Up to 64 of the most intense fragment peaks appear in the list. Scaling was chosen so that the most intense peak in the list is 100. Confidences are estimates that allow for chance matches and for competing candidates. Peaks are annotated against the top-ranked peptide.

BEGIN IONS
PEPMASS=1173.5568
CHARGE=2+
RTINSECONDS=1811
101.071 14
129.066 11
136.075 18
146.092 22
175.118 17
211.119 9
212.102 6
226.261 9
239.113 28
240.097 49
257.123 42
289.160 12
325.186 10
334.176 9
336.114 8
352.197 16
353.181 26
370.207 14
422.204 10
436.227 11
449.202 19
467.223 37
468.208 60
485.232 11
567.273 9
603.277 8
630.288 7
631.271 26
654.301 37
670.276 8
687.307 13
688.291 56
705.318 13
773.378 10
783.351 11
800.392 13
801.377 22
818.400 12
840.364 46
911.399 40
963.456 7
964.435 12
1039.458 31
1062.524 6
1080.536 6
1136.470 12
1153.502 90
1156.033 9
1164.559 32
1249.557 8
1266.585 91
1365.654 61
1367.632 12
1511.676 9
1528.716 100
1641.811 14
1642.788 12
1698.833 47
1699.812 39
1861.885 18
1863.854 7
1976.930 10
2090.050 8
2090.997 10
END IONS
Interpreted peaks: a(1) = 101.071, int AG = 129.066, imm(Y) = 136.075, y(1) = 175.118, b(2)-H2O = 239.113, b(2)-NH3 = 240.097, b(2) = 257.123, y(2) = 289.160, int YGI = 334.176, b(3)-H2O = 352.197, b(3)-NH3 = 353.181, b(3) = 370.207, y(3) = 436.227, int LDYG = 449.202, b(4)-H2O = 467.223, b(4)-NH3 = 468.208, b(4) = 485.232, y(4) = 567.273, b(5)-H2O = 630.288, b(5)-NH3 = 631.271, y(5) = 654.301, b(6)-H2O = 687.307, b(6)-NH3 = 688.291, b(6) = 705.318, b(7)-H2O = 800.392, b(7)-NH3 = 801.377, b(7) = 818.400, y(7) = 840.364, y(8) = 911.399, b(8)-H2O = 963.456, b(8)-NH3 = 964.435, y(9) = 1039.458, b(9)-H2O = 1062.524, b(9) = 1080.536, y(10)-NH3 = 1136.470, y(10) = 1153.502, prec-H2O^2 = 1164.559, y(11)-NH3 = 1249.557, y(11) = 1266.585, y(12) = 1365.654, y(13) = 1528.716, y(14) = 1641.811, y(15) = 1698.833, y(16) = 1861.885
Putative peptide: QQLDYGIYVINQAGESMFNR
Posterior probability: 0.90
Close rivals: none found
Theoretical neutral mass: 2345.1110 Da

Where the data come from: Enzyme used for proteolysis: trypsin. These spectra were measured on Orbitrap Exploris 480.